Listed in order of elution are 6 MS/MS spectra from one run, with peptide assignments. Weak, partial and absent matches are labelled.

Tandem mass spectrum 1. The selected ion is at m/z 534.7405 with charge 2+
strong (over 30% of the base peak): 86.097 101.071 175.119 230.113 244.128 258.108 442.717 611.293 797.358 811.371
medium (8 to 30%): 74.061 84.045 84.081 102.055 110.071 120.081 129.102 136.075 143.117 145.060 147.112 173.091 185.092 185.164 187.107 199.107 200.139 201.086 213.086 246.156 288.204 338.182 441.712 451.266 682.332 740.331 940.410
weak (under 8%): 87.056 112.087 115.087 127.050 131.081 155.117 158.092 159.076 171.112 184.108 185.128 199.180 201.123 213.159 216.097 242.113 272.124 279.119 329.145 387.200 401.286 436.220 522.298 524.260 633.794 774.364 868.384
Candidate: [+57.0215]-AEAESWYR
Chance of being right: 80%
Other candidates: -
Observed mass: 1067.466 Da
Annotation: a1 at 101.071; y6 at 811.371; a2 at 230.113; y1 at 175.119; b2 at 258.108; y4 at 611.293; immonium E at 102.055; y5 at 740.331; immonium Y at 136.075; immonium E-H2O at 84.045; y7 at 940.410; y2 at 338.182; y3 at 524.260; y1-NH3 at 158.092; immonium R-NH3 at 112.087; b3 at 329.145

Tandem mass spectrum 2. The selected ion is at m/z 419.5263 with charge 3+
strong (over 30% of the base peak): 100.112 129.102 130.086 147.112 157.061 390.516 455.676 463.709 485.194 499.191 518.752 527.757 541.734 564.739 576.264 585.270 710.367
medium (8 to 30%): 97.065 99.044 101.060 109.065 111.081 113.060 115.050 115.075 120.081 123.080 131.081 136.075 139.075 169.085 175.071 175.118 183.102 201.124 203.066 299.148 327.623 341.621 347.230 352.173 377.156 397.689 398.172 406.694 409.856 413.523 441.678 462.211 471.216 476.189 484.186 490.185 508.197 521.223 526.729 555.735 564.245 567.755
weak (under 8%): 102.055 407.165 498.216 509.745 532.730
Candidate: SDLEAQVESLK, carrying a calcium ion in place of two protons (+37.947 Da) at an undetermined site
Chance of being right: 90%
Other candidates: -
Observed mass: 1255.557 Da
Annotation: y9++ at 527.757; y1-NH3 at 130.086; y1-H2O at 129.102; y10++ at 585.270; y1 at 147.112; y9-H2O++ at 518.752; y10-H2O++ at 576.264; y10+++ at 390.516; b2 at 203.066; a2 at 175.071; y8-H2O++ at 462.211; precursor-H2O+++ at 413.523; y7++ at 406.694; y8++ at 471.216; y7-H2O++ at 397.689; y9+++ at 352.173; y3 at 347.230; b5-H2O at 498.216; immonium E at 102.055

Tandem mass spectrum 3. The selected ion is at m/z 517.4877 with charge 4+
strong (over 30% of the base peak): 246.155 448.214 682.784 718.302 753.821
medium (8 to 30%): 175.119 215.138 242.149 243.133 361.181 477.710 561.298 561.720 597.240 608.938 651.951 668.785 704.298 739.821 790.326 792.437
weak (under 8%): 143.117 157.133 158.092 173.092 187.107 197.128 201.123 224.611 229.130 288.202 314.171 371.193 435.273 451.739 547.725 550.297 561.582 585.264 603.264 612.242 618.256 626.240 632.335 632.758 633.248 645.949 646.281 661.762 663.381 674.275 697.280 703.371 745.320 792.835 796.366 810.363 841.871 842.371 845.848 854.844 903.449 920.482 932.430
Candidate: LEAAVAEAEQQGEAALSDAR plus a calcium ion in place of two protons (+37.947 Da), site not determined
Chance of being right: 90%
Other candidates: -
From protein: Keratin, type II cuticular Hb5 (KRT85, P78386)
Organism: Homo sapiens
Observed mass: 2065.922 Da
Annotation: y2 at 246.155; y4 at 448.214; a2 at 215.138; y5 at 561.298; y3 at 361.181; b2 at 243.133; y1 at 175.119; int(AAV) at 242.149; y6 at 632.335; y7 at 703.371; int(EAAV) at 371.193; y1-NH3 at 158.092; y2-NH3 at 229.130; y4++ at 224.611; y16++ M+1 at 842.371; b3 at 314.171; y16++ at 841.871

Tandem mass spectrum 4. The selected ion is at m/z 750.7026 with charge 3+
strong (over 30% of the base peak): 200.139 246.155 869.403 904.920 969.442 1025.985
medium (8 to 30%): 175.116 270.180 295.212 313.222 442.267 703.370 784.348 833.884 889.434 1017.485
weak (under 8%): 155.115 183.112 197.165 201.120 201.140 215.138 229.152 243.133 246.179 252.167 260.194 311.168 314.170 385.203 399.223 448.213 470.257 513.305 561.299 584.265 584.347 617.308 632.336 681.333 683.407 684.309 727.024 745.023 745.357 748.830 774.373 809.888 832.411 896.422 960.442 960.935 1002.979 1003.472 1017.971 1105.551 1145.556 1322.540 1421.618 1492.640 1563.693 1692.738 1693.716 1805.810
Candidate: AKLEAAVAEAEQQGEAALSDAR, carrying a sodium ion in place of a proton (+21.982 Da) at an undetermined site
Chance of being right: 90%
Other candidates: -
From protein: Keratin, type II cuticular Hb5 (KRT85, P78386)
Organism: Homo sapiens
Observed mass: 2249.086 Da
Annotation: y20++ at 1025.985; y2 at 246.155; y19++ at 969.442; y18++ at 904.920; b2 at 200.139; y17++ at 869.403; y15++ at 784.348; y16++ at 833.884; b3 at 313.222; y9 at 889.434; b3-H2O at 295.212; y7 at 703.370; y10 at 1017.485; b4 at 442.267; y1 at 175.116; y19-NH3++ at 960.935; y6 at 632.336; y21+++ at 727.024; b2-NH3 at 183.112; b20++ M+1 at 1003.472; y5 at 561.299; y13++ at 684.309; b5 at 513.305; b7 at 683.407; int(LE) at 243.133; precursor-NH3+++ M+1 at 745.357; b6 at 584.347; y4 at 448.213; y14++ at 748.830; int(LEA) at 314.170; y8 at 832.411; b2 M+1 at 201.140; y19-H2O++ at 960.442; b11 at 1105.551; b20++ at 1002.979; int(LE-CO) at 215.138; b12++ at 617.308; precursor-NH3+++ at 745.023; y11 at 1145.556; b15++ at 774.373; b13++ at 681.333; b16++ at 809.888

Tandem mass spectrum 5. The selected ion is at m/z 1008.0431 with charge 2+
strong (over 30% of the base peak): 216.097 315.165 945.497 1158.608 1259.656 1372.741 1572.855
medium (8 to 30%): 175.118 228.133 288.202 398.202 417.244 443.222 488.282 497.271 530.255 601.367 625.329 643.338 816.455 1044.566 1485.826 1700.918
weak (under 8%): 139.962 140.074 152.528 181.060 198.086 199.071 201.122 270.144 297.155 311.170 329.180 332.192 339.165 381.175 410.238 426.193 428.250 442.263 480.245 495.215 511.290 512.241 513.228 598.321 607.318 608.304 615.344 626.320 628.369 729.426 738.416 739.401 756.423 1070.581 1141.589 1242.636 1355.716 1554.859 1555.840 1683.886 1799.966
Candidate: SQVQSLITNVESQLAEIR
Chance of being right: 99%
Other candidates: -
PTMs: none
Observed mass: 2014.072 Da
Order not shown by the fragments: S1-Q2
Annotation: y11 at 1259.656; b2 at 216.097; y12 at 1372.741; y8 at 945.497; y14 at 1572.855; y10 at 1158.608; b3 at 315.165; y2 at 288.202; y7 at 816.455; y1 at 175.118; y13 at 1485.826; y9 at 1044.566; y4 at 488.282; b6-H2O at 625.329; y3 at 417.244; y15 at 1700.918; int(QV) at 228.133; b6 at 643.338; b5 at 530.255; y5 at 601.367; b4 at 443.222; b7-NH3 at 739.401; b3-H2O at 297.155; int(QSL) at 329.180; b7 at 756.423; b5-H2O at 512.241; b2-NH3 at 199.071; y11-NH3 at 1242.636; y6 at 729.426; int(VQSL) at 428.250; y15-NH3 at 1683.886; b4-NH3 at 426.193; b2-H2O at 198.086; int(QSL-H2O) at 311.170; b10 at 1070.581; a6 at 615.344; y16 at 1799.966; b7-H2O at 738.416; y12-NH3 at 1355.716; int(SL) at 201.122; y14-NH3 at 1555.840; y10-NH3 at 1141.589; b5-NH3 at 513.228; int(QSLI) at 442.263

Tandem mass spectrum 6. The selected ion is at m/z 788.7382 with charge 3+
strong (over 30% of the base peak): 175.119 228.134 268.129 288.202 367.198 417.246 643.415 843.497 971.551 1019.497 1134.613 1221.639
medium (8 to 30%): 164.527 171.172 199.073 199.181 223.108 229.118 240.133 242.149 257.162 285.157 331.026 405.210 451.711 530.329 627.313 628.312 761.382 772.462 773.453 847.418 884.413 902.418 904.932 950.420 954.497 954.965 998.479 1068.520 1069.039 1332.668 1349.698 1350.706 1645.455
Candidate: [+57.0215]-QVVSSSEQLQSYQAEIIELR
Chance of being right: 20%
Other candidates: QVVSSSE[+57.0215]QLQSYQAEIIELR (20%)
The fragments leave the site open.
Observed mass: 2363.193 Da
Annotation under the best match: y7 at 843.497; b2-NH3 at 268.129; y10 at 1221.639; y8 at 971.551; y9 at 1134.613; y2 at 288.202; y3 at 417.246; y1 at 175.119; y5 at 643.415; b3-NH3 at 367.198; y4 at 530.329; y6 at 772.462; y11-NH3 at 1332.668; y11 M+1 at 1350.706; b8 at 902.418; b8-H2O at 884.413; b9-NH3 at 998.479; int(QL) at 242.149; a2 at 257.162; y11 at 1349.698; b6-H2O at 627.313; b2 at 285.157

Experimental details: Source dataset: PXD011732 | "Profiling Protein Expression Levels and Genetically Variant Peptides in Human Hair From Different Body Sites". Sample from Homo sapiens. The digest was prepared with trypsin. How were the spectra acquired? On Q Exactive, using HCD.